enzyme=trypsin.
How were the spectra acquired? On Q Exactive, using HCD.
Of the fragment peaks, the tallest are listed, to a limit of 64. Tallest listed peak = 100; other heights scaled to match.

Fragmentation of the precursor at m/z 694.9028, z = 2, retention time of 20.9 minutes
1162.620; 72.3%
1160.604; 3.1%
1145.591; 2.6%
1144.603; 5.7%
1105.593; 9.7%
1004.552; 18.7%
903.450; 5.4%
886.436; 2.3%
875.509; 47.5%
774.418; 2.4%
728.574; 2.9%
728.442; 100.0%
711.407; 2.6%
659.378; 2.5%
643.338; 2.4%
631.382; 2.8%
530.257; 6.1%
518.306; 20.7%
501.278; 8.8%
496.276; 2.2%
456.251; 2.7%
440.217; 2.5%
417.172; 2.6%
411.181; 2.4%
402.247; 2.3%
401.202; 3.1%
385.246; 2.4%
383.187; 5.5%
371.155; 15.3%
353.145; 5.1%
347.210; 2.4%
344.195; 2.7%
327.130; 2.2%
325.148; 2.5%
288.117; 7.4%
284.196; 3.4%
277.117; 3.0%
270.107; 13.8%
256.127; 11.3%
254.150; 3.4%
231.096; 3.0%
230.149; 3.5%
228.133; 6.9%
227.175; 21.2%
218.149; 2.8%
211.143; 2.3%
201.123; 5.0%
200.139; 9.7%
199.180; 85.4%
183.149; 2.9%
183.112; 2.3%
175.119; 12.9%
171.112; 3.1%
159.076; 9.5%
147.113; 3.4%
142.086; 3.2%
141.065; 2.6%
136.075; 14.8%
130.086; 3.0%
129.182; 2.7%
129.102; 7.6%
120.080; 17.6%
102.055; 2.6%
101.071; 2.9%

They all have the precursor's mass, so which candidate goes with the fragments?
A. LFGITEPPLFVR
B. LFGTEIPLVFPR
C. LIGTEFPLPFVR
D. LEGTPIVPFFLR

Which one? C, LIGTEFPLPFVR. How many b and y ions does each candidate match? 3 for A, 4 for B, 10 for C and 2 for D.

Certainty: 99%
Fragment annotation:
  102.055 imm. E
  120.080 imm. F
  141.065 int GT-H2O
  159.076 int GT
  171.112 int IG
  175.119 y1
  183.149 int PL-CO
  199.180 a2
  211.143 int PL
  227.175 b2
  231.096 int TE
  270.107 int GTE-H2O
  277.117 int EF
  284.196 b3
  288.117 int GTE
  344.195 int PFV
  385.246 b4
  401.202 int IGTE
  496.276 b5-H2O
  501.278 y4-NH3
  518.306 y4
  643.338 b6-H2O
  728.442 y6
  875.509 y7
  1004.552 y8
  1105.593 y9
  1144.603 y10-H2O
  1145.591 y10-NH3
  1162.620 y10